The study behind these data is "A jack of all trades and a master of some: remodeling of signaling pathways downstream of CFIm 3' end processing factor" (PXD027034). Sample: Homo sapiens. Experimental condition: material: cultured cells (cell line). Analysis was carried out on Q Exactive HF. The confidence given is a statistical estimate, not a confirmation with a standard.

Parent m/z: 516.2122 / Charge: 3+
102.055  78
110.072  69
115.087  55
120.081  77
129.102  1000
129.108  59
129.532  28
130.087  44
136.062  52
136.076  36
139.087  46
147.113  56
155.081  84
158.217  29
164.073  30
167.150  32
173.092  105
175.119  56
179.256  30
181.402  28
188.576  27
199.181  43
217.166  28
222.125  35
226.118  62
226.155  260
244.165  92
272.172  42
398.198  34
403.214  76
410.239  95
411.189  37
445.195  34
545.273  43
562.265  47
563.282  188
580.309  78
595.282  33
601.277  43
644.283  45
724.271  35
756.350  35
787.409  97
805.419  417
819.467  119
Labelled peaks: none made
Possible sequences: unassigned
Measured neutral mass: 1545.615 Da